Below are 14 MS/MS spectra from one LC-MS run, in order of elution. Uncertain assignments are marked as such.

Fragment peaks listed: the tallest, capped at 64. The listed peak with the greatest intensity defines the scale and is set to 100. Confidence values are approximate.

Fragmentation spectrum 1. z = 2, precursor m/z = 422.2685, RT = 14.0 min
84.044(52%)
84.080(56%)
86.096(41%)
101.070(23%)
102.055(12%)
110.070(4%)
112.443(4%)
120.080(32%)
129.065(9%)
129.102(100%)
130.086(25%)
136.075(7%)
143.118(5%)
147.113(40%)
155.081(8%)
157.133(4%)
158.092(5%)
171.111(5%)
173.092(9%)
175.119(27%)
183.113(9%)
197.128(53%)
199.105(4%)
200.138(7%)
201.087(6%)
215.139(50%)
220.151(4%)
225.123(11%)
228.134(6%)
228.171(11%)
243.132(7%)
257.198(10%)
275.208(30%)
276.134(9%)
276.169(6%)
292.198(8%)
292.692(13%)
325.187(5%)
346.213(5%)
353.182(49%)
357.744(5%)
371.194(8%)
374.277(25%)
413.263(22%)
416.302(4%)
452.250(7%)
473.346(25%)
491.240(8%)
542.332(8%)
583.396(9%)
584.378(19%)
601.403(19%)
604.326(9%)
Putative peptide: ELQVVKK, probability 99%
Chemical formula: C38H70N10O11 | Calculated monoisotopic mass: 842.5226 Da | Bond coverage: 6 of 6 | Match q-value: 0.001
Labelled peaks: 147.113 = y1, 275.208 = y2, 374.277 = y3, 473.346 = y4, 601.403 = y5, 357.744 = y6++, 243.132 = b2, 371.194 = b3, 129.102 = y1-H2O, 130.086 = y1-NH3, 257.198 = y2-H2O, 584.378 = y5-NH3, 292.692 = y5-NH3++, 225.123 = b2-H2O, 353.182 = b3-H2O, 452.250 = b4-H2O, 102.055 = a1, 215.139 = a2, 413.263 = parent-H2O++, 200.138 = internal QV-CO, 228.134 = internal QV, 228.171 = internal VK, 84.044 = E-H2O immonium, 84.080 = K-NH3 immonium, 86.096 = L/I immonium, 101.070 = Q immonium

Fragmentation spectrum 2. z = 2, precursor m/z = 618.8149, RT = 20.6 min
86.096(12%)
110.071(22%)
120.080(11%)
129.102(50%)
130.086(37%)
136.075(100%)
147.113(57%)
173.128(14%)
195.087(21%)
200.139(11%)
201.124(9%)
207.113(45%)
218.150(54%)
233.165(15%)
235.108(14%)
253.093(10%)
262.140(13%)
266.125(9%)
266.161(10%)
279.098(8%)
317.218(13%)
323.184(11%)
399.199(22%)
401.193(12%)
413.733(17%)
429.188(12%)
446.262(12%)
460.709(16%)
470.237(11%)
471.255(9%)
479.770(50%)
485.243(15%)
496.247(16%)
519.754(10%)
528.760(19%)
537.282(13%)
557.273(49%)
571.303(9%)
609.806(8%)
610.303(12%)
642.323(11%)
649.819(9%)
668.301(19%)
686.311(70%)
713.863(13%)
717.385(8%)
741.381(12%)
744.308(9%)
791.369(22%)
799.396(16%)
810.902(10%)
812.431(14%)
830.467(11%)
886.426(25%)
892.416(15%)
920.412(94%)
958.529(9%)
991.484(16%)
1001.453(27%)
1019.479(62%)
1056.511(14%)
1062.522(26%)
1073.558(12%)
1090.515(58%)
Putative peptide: YDQLRDEVAK, probability 99%
Chemical formula: C53H85N15O19 | Calculated monoisotopic mass: 1235.6146 Da | Bond coverage: 8 of 9 | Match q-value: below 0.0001
Labelled peaks: 147.113 = y1, 218.150 = y2, 317.218 = y3, 446.262 = y4, 717.385 = y6, 830.467 = y7, 958.529 = y8, 479.770 = y8++, 1073.558 = y9, 537.282 = y9++, 279.098 = b2, 791.369 = b6, 920.412 = b7, 460.709 = b7++, 1019.479 = b8, 1090.515 = b9, 129.102 = y1-H2O, 130.086 = y1-NH3, 200.139 = y2-H2O, 201.124 = y2-NH3, 471.255 = y8-NH3++, 892.416 = a7, 991.484 = a8, 1062.522 = a9, 609.806 = parent-H2O++, 610.303 = parent-NH3++, 86.096 = L/I immonium, 136.075 = Y immonium
Probably mixed in: YAGHKPSIDSIESAHDK, charge 3, m/z 618.97; its peaks: 235.108 = b2, 262.140 = y2, 399.199 = y3, 429.188 = b4, 470.237 = y4, 686.311 = y6, 799.396 = y7, 886.426 = y8, 1001.453 = y9, 1056.511 = b10

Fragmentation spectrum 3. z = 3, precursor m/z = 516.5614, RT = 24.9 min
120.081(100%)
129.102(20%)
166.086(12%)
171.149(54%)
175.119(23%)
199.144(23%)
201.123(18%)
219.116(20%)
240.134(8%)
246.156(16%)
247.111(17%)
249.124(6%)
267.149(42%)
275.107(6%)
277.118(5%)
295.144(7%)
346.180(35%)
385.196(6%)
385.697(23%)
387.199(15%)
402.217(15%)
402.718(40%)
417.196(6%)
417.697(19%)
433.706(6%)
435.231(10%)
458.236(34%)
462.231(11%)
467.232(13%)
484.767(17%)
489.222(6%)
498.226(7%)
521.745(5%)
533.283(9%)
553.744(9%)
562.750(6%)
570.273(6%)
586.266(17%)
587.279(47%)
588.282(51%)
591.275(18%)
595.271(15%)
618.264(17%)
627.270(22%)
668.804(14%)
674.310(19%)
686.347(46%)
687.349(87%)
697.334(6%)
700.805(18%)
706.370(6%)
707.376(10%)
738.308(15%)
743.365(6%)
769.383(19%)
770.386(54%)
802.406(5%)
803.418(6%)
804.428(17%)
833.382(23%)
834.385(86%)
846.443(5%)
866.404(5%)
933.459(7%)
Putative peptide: FFEEEKM(ox)ESEAR, probability 99%
Chemical formula: C66H98N16O25S | Calculated monoisotopic mass: 1546.6610 Da | Bond coverage: 10 of 11 | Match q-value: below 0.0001
Labelled peaks: 175.119 = y1, 246.156 = y2, 462.231 = y4, 591.275 = y5, 738.308 = y6, 866.404 = y7, 433.706 = y7++, 498.226 = y8++, 562.750 = y9++, 627.270 = y10++, 700.805 = y11++, 295.144 = b2, 674.310 = y6-CH4SO, 802.406 = y7-CH4SO, 489.222 = y8-H2O++, 553.744 = y9-H2O++, 595.271 = y10-CH4SO++, 618.264 = y10-H2O++, 668.804 = y11-CH4SO++, 267.149 = a2, 120.081 = F immonium
Probably mixed in: VVM(ox)VEAPDR, charge 2, m/z 516.26; its peaks: 199.144 = b2, 346.180 = b3, 387.199 = y3, 458.236 = y4, 587.279 = y5, 686.347 = y6, 833.382 = y7

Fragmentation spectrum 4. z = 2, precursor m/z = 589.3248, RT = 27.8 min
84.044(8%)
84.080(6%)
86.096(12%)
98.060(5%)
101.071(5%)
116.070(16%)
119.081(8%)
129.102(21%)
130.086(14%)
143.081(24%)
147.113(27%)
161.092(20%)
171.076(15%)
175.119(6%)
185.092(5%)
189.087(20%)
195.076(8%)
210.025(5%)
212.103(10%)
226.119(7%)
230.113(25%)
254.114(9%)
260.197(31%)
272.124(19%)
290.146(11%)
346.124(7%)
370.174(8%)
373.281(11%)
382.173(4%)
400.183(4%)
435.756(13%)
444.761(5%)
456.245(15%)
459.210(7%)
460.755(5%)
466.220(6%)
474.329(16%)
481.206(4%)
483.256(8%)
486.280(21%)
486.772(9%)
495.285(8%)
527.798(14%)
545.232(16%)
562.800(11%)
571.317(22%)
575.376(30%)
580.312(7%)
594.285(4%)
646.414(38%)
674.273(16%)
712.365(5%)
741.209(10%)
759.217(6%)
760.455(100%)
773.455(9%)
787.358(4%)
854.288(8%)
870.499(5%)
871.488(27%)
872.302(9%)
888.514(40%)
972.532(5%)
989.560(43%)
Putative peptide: STTQNATTILK, probability 99%
Chemical formula: C49H88N14O19 | Calculated monoisotopic mass: 1176.6350 Da | Bond coverage: 9 of 10 | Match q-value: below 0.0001
Labelled peaks: 147.113 = y1, 260.197 = y2, 373.281 = y3, 474.329 = y4, 575.376 = y5, 646.414 = y6, 760.455 = y7, 888.514 = y8, 444.761 = y8++, 989.560 = y9, 495.285 = y9++, 189.087 = b2, 129.102 = y1-H2O, 130.086 = y1-NH3, 870.499 = y8-H2O, 871.488 = y8-NH3, 435.756 = y8-H2O++, 972.532 = y9-NH3, 486.280 = y9-H2O++, 486.772 = y9-NH3++, 171.076 = b2-H2O, 272.124 = b3-H2O, 400.183 = b4-H2O, 787.358 = b8-H2O, 161.092 = a2, 212.103 = internal TQ-H2O, 230.113 = internal TQ, 84.044 = Q-NH3 immonium, 84.080 = K-NH3 immonium, 86.096 = L/I immonium, 101.071 = Q immonium

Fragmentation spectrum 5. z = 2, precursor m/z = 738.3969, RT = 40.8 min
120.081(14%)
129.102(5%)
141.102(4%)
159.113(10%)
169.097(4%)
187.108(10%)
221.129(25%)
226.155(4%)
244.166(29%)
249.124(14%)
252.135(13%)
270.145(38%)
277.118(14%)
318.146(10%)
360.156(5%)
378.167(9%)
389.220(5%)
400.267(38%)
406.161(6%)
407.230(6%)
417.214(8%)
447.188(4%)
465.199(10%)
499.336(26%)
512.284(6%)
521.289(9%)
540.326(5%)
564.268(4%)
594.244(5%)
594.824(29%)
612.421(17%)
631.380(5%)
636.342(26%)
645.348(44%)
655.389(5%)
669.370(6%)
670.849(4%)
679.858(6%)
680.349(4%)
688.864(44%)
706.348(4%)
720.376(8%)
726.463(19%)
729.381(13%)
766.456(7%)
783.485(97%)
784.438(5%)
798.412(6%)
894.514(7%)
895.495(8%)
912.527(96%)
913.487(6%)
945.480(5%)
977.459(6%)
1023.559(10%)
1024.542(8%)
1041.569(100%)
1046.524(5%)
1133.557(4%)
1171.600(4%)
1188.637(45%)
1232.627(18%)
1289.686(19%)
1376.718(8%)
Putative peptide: VSTFEEGNLVRPK, probability 99%
Chemical formula: C65H106N18O21 | Calculated monoisotopic mass: 1474.7780 Da | Bond coverage: 11 of 12 | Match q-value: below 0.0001
Labelled peaks: 244.166 = y2, 400.267 = y3, 499.336 = y4, 612.421 = y5, 726.463 = y6, 783.485 = y7, 912.527 = y8, 1041.569 = y9, 521.289 = y9++, 1188.637 = y10, 594.824 = y10++, 1289.686 = y11, 645.348 = y11++, 1376.718 = y12, 688.864 = y12++, 187.108 = b2, 564.268 = b5, 977.459 = b9, 1232.627 = b11, 129.102 = y1-H2O, 226.155 = y2-H2O, 766.456 = y7-NH3, 894.514 = y8-H2O, 895.495 = y8-NH3, 1023.559 = y9-H2O, 1024.542 = y9-NH3, 512.284 = y9-H2O++, 636.342 = y11-H2O++, 679.858 = y12-H2O++, 680.349 = y12-NH3++, 169.097 = b2-H2O, 270.145 = b3-H2O, 417.214 = b4-H2O, 159.113 = a2, 221.129 = internal TF-CO, 249.124 = internal TF, 277.118 = internal FE, 360.156 = internal TFE-H2O, 378.167 = internal TFE, 406.161 = internal FEE, 465.199 = internal STFE, 120.081 = F immonium

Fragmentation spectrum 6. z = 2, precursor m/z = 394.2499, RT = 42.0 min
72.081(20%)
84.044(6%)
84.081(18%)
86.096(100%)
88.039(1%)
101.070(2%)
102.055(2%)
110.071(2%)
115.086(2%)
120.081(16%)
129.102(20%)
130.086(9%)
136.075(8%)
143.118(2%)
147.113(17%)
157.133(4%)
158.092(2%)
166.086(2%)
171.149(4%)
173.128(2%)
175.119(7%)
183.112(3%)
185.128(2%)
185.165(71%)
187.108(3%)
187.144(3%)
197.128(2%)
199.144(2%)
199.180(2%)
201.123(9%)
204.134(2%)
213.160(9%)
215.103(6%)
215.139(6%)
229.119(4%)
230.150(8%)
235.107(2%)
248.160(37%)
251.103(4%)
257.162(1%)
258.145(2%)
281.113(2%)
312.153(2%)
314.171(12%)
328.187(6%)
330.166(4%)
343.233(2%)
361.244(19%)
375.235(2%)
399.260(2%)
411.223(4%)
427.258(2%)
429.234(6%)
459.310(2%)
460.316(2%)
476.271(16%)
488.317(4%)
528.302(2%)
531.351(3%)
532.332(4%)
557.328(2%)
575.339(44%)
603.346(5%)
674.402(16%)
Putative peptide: VLDTVLK, probability 75%; alternatively LVSELVK, probability 15%
The evidence is split between these peptides.
Labelled peaks, taking the likeliest candidate: 147.113 = y1, 460.316 = y4, 575.339 = y5, 213.160 = b2, 328.187 = b3, 429.234 = b4, 528.302 = b5, 129.102 = y1-H2O, 130.086 = y1-NH3, 557.328 = y5-H2O, 411.223 = b4-H2O, 185.165 = a2, 173.128 = internal TV-CO, 183.112 = internal TV-H2O, 201.123 = internal TV, 229.119 = internal LD, 312.153 = internal LDT-H2O, 330.166 = internal LDT, 72.081 = V immonium, 84.081 = K-NH3 immonium, 86.096 = L/I immonium, 88.039 = D immonium

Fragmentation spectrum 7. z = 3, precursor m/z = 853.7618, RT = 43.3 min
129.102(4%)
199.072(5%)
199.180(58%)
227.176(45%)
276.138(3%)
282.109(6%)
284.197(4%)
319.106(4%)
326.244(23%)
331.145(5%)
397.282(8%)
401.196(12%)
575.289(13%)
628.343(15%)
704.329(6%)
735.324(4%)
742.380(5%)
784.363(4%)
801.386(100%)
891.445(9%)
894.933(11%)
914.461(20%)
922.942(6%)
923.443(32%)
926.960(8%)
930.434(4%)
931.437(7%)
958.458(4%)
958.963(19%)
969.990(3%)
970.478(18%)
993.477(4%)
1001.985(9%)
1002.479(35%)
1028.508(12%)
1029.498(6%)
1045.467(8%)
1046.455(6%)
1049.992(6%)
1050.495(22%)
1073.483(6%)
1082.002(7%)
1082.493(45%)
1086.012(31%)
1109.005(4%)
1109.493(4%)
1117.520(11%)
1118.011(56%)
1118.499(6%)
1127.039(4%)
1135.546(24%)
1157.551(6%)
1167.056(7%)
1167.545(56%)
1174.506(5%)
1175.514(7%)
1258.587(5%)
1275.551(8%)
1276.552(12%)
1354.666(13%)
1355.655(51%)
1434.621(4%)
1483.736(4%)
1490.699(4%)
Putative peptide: IIVAC(cam)SAGGTM(ox)KPTQNLPEGQQSR, probability 99%
Chemical formula: C105H179N33O37S2 | Calculated monoisotopic mass: 2558.2581 Da | Bond coverage: 12 of 23 | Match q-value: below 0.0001
Labelled peaks: 575.289 = y5, 704.329 = y6, 801.386 = y7, 401.196 = y7++, 914.461 = y8, 1028.508 = y9, 1354.666 = y12, 922.942 = y17++, 958.458 = y18++, 1001.985 = y19++, 1082.002 = y20++, 1117.520 = y21++, 1167.056 = y22++, 227.176 = b2, 326.244 = b3, 397.282 = b4, 784.363 = y7-NH3, 969.990 = y19-CH4SO++, 993.477 = y19-NH3++, 1073.483 = y20-NH3++, 1109.005 = y21-NH3++, 199.180 = a2, 284.197 = internal IVA, 319.106 = internal AC(cam)S, 331.145 = internal VAC(cam)

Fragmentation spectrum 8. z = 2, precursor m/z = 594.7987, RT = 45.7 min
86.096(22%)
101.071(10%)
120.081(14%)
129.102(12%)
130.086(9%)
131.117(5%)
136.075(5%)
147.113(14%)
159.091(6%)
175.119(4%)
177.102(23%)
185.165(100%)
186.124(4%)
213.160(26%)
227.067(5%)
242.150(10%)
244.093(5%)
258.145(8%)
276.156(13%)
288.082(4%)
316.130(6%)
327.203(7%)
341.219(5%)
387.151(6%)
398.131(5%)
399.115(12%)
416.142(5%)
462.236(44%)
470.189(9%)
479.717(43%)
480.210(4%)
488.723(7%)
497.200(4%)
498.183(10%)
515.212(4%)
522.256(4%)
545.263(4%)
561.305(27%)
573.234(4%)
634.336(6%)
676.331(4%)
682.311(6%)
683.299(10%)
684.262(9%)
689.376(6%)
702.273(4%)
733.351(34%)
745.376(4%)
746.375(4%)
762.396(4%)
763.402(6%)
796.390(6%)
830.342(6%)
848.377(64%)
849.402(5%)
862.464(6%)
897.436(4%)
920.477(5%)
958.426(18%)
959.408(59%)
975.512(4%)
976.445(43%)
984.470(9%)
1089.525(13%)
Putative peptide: VLQDGDVWEK, probability 99%
Chemical formula: C53H81N13O18 | Calculated monoisotopic mass: 1187.5823 Da | Bond coverage: 9 of 9 | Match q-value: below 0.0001
Labelled peaks: 147.113 = y1, 276.156 = y2, 462.236 = y3, 561.305 = y4, 676.331 = y5, 733.351 = y6, 848.377 = y7, 976.445 = y8, 488.723 = y8++, 1089.525 = y9, 545.263 = y9++, 213.160 = b2, 341.219 = b3, 129.102 = y1-H2O, 130.086 = y1-NH3, 258.145 = y2-H2O, 958.426 = y8-H2O, 959.408 = y8-NH3, 479.717 = y8-H2O++, 480.210 = y8-NH3++, 185.165 = a2, 242.150 = internal LQ, 244.093 = internal QD, 288.082 = internal DGD, 316.130 = internal WE, 387.151 = internal DGDV, 416.142 = internal QDGD, 86.096 = L/I immonium, 101.071 = Q immonium, 159.091 = W immonium

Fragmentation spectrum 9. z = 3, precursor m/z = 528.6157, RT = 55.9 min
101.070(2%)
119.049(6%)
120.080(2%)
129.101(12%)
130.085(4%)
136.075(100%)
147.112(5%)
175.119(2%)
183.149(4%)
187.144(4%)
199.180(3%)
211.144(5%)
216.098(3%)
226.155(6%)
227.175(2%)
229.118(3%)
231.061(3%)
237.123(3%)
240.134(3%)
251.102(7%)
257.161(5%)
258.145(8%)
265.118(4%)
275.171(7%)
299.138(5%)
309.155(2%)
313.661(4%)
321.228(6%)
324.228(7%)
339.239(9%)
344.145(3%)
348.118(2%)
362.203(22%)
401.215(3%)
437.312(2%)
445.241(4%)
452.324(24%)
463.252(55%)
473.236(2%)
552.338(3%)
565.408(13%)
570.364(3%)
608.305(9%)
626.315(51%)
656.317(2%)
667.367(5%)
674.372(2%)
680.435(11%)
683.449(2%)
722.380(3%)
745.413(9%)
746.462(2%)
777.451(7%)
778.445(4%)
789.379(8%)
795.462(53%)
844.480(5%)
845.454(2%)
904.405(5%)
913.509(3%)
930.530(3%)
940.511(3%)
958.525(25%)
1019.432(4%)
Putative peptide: KPLLLDDYYTSQK, probability 99%
Chemical formula: C73H114N16O23 | Calculated monoisotopic mass: 1582.8243 Da | Bond coverage: 11 of 12 | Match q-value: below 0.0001
Labelled peaks: 147.112 = y1, 275.171 = y2, 362.203 = y3, 463.252 = y4, 626.315 = y5, 313.661 = y5++, 789.379 = y6, 904.405 = y7, 1019.432 = y8, 226.155 = b2, 339.239 = b3, 452.324 = b4, 565.408 = b5, 680.435 = b6, 795.462 = b7, 958.525 = b8, 129.101 = y1-H2O, 130.085 = y1-NH3, 257.161 = y2-H2O, 258.145 = y2-NH3, 445.241 = y4-H2O, 608.305 = y5-H2O, 321.228 = b3-H2O, 777.451 = b7-H2O, 940.511 = b8-H2O, 930.530 = a8, 183.149 = internal PL-CO, 199.180 = internal LL-CO, 211.144 = internal PL, 216.098 = internal SQ, 227.175 = internal LL, 229.118 = internal LD, 231.061 = internal DD, 237.123 = internal YT-CO, 265.118 = internal YT, 324.228 = internal PLL, 344.145 = internal LDD, 437.312 = internal PLLL, 552.338 = internal PLLLD, 667.367 = internal PLLLDD, 101.070 = Q immonium, 136.075 = Y immonium

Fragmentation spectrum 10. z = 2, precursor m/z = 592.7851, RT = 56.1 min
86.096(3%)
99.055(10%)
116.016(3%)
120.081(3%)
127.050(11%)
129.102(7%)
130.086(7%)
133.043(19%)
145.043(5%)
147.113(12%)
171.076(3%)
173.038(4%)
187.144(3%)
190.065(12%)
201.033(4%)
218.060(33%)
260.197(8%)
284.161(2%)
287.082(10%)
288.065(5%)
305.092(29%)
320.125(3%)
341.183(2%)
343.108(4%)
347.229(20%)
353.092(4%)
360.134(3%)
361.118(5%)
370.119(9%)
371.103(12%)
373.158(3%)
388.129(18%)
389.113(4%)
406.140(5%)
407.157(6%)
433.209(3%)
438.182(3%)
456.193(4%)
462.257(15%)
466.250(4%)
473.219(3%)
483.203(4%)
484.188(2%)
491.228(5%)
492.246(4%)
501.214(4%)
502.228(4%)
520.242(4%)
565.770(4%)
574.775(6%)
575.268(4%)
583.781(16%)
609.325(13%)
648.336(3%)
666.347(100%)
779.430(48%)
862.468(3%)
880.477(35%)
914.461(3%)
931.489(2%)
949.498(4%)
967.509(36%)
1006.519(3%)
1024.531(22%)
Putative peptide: C(cam)GSTLGFDSLK, probability 99%
Chemical formula: C50H81N13O18S | Calculated monoisotopic mass: 1183.5543 Da | Bond coverage: 10 of 10 | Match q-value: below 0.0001
Labelled peaks: 147.113 = y1, 260.197 = y2, 347.229 = y3, 462.257 = y4, 609.325 = y5, 666.347 = y6, 779.430 = y7, 880.477 = y8, 967.509 = y9, 1024.531 = y10, 218.060 = b2, 305.092 = b3, 406.140 = b4, 129.102 = y1-H2O, 130.086 = y1-NH3, 648.336 = y6-H2O, 862.468 = y8-H2O, 949.498 = y9-H2O, 1006.519 = y10-H2O, 287.082 = b3-H2O, 388.129 = b4-H2O, 501.214 = b5-H2O, 133.043 = a1, 190.065 = a2, 583.781 = parent-H2O++, 320.125 = internal GFD, 407.157 = internal GFDS, 433.209 = internal LGFD, 86.096 = L/I immonium, 120.081 = F immonium

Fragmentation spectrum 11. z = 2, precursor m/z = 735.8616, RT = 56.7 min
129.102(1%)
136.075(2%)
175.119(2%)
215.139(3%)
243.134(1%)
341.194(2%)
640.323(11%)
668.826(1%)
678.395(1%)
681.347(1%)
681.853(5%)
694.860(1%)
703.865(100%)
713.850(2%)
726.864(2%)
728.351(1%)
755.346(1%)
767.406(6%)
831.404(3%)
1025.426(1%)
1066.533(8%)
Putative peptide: TM(ox)RPLTDFGFGGR, probability 90%
Chemical formula: C64H99N19O19S | Calculated monoisotopic mass: 1469.7085 Da | Bond coverage: 4 of 12 | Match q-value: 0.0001
Labelled peaks: 175.119 = y1, 640.323 = y6, 755.346 = y7, 1066.533 = y10, 831.404 = b7, 341.194 = b3-CH4SO, 767.406 = b7-CH4SO, 703.865 = parent-CH4SO++, 726.864 = parent-H2O++

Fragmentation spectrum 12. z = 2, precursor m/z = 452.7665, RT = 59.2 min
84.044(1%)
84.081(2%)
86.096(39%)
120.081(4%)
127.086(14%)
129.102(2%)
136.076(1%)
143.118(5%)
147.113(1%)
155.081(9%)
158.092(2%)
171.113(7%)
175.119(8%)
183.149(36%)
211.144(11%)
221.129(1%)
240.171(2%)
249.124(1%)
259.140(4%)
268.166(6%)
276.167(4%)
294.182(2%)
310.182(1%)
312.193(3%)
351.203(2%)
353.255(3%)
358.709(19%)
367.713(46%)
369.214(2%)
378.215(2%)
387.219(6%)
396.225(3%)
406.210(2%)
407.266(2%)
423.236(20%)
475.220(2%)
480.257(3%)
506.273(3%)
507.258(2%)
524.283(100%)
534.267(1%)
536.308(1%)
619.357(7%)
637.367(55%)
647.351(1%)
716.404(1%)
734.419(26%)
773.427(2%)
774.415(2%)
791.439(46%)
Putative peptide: LGPLTFTR, probability 99%
Chemical formula: C42H69N11O11 | Calculated monoisotopic mass: 903.5178 Da | Bond coverage: 7 of 7 | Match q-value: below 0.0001
Labelled peaks: 175.119 = y1, 276.167 = y2, 423.236 = y3, 524.283 = y4, 637.367 = y5, 734.419 = y6, 367.713 = y6++, 791.439 = y7, 396.225 = y7++, 171.113 = b2, 268.166 = b3, 158.092 = y1-NH3, 259.140 = y2-NH3, 406.210 = y3-NH3, 506.273 = y4-H2O, 507.258 = y4-NH3, 619.357 = y5-H2O, 310.182 = y5-H2O++, 716.404 = y6-H2O, 358.709 = y6-H2O++, 773.427 = y7-H2O, 774.415 = y7-NH3, 387.219 = y7-H2O++, 143.118 = a2, 240.171 = a3, 127.086 = internal GP-CO, 155.081 = internal GP, 183.149 = internal PL-CO, 211.144 = internal PL, 221.129 = internal TF-CO, 249.124 = internal TF, 294.182 = internal PLT-H2O, 312.193 = internal PLT, 369.214 = internal GPLT, 86.096 = L/I immonium, 120.081 = F immonium

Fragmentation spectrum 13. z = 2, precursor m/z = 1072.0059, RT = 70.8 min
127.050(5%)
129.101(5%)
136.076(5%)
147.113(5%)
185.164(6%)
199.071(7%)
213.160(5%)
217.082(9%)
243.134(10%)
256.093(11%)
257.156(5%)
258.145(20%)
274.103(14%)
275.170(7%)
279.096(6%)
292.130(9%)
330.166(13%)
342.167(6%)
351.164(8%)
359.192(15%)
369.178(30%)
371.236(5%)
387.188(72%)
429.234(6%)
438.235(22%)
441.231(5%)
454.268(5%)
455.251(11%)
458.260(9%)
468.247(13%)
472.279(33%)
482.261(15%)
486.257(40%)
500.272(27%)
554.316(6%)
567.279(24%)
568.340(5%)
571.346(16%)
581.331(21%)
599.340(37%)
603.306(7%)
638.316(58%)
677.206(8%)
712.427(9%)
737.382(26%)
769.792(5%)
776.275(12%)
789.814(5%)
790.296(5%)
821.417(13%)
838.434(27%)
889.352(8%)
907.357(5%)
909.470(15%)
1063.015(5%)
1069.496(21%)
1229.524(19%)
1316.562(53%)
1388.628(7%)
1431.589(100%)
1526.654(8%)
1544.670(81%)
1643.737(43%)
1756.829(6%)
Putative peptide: IGSEIVIDSC(cam)C(cam)ATVAEYQK, probability 99%
Chemical formula: C90H147N23O33S2 | Calculated monoisotopic mass: 2141.9973 Da | Bond coverage: 16 of 18 | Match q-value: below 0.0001
Labelled peaks: 147.113 = y1, 275.170 = y2, 438.235 = y3, 567.279 = y4, 638.316 = y5, 737.382 = y6, 838.434 = y7, 909.470 = y8, 1069.496 = y9, 1229.524 = y10, 1316.562 = y11, 1431.589 = y12, 1544.670 = y13, 1643.737 = y14, 1756.829 = y15, 258.145 = b3, 387.188 = b4, 500.272 = b5, 599.340 = b6, 712.427 = b7, 129.101 = y1-H2O, 1526.654 = y13-H2O, 369.178 = b4-H2O, 482.261 = b5-H2O, 581.331 = b6-H2O, 1388.628 = b13-H2O, 359.192 = a4, 472.279 = a5, 571.346 = a6, 185.164 = internal IV-CO, 199.071 = internal SE-H2O, 213.160 = internal IV, 217.082 = internal SE, 243.134 = internal EI, 256.093 = internal GSE-H2O, 274.103 = internal GSE, 292.130 = internal YQ, 330.166 = internal SEI, 429.234 = internal SEIV, 136.076 = Y immonium

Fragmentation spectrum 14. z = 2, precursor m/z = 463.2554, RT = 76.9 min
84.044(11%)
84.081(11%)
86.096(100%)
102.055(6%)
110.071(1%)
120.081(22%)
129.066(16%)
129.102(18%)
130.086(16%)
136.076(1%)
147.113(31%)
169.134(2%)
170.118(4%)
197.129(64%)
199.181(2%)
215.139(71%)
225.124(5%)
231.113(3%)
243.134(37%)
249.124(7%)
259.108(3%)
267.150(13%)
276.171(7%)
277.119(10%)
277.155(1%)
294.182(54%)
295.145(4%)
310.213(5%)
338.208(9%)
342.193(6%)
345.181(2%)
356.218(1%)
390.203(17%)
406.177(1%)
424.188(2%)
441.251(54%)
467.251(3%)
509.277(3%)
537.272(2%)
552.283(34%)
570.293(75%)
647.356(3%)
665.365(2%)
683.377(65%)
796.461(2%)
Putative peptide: EIIEFFK, probability 99%
Chemical formula: C46H68N8O12 | Calculated monoisotopic mass: 924.4957 Da | Bond coverage: 6 of 6 | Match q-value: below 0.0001
Labelled peaks: 147.113 = y1, 294.182 = y2, 441.251 = y3, 570.293 = y4, 683.377 = y5, 342.193 = y5++, 796.461 = y6, 243.134 = b2, 356.218 = b3, 129.102 = y1-H2O, 130.086 = y1-NH3, 276.171 = y2-H2O, 277.155 = y2-NH3, 552.283 = y4-H2O, 665.365 = y5-H2O, 225.124 = b2-H2O, 338.208 = b3-H2O, 467.251 = b4-H2O, 102.055 = a1, 215.139 = a2, 249.124 = internal EF-CO, 259.108 = internal EF-H2O, 267.150 = internal FF-CO, 277.119 = internal EF, 295.145 = internal FF, 390.203 = internal IEF, 406.177 = internal EFF-H2O, 424.188 = internal EFF, 537.272 = internal IEFF, 84.044 = E-H2O immonium, 84.081 = K-NH3 immonium, 86.096 = L/I immonium, 120.081 = F immonium

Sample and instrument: organism=Lathyrus oleraceus. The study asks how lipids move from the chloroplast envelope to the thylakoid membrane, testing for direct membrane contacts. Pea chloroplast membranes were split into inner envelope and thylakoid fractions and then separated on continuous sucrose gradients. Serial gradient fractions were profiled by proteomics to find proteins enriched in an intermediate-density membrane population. Recorded for this sample: material: chloroplast membrane fraction; extract: sucrose gradient membrane fraction, in-gel tryptic digest. Digest: trypsin. Measurements were performed with Orbitrap Eclipse as the instrument.